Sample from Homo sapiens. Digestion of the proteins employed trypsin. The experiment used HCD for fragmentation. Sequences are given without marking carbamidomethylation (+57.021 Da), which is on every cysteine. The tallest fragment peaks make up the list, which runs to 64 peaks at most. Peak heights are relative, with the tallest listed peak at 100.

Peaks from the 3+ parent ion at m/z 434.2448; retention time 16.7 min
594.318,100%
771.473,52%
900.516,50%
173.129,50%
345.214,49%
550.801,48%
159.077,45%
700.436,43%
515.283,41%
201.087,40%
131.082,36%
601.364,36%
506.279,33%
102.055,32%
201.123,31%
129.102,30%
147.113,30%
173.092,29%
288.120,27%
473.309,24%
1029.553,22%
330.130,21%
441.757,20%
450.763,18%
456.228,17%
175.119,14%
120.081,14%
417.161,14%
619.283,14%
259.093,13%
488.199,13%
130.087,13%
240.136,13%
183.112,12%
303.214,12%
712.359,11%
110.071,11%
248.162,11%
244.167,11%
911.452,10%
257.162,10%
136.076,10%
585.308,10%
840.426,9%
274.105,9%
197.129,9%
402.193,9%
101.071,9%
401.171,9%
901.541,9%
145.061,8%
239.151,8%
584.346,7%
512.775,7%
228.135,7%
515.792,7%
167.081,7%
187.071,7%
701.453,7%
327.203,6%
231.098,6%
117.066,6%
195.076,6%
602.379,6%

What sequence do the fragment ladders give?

The precursor at m/z 434.2448 with charge 3+ has a neutral mass of 1299.713 Da.

With water plus a proton (19.018) as the starting point, the y ladder from the C-terminus reads:
y1 147.113: +128.095 = K
y2 248.162: +101.049 = T
y3 345.214: +97.052 = P
y4 473.309: +128.095 = K
y5 601.364: +128.055 = Q
y6 700.436: +99.072 = V
y7 771.473: +71.037 = A
y8 900.516: +129.043 = E
y9 1029.553: +129.037 = E
How far from the last y ion to MH+? 271.17 = a gap that this step does not resolve

Partial sequence: [gap 271.17]EEAVQKPTK.

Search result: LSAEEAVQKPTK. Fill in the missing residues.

- LSA: calculated 271.153, observed 271.17
The whole peptide comes to 1299.703 Da, against 1299.713 measured.

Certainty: 99%
Peak labels:
147.113  y1
248.162  y2
345.214  y3
473.309  y4
601.364  y5
700.436  y6
771.473  y7
900.516  y8
450.763  y8(2+)
1029.553  y9
515.283  y9(2+)
550.801  y10(2+)
594.318  y11(2+)
201.123  b2
129.102  y1-H2O
130.087  y1-NH3
327.203  y3-H2O
584.346  y5-NH3
441.757  y8-H2O(2+)
506.279  y9-H2O(2+)
585.308  y11-H2O(2+)
183.112  b2-H2O
173.129  a2
244.167  a3
131.082  internal SA-CO
159.077  internal SA
173.092  internal AE-CO
201.087  internal AE
228.135  internal VQ
231.098  internal EE-CO
257.162  internal QK
259.093  internal EE
288.120  internal SAE
330.130  internal AEE
417.161  internal SAEE
101.071  immonium Q
102.055  immonium E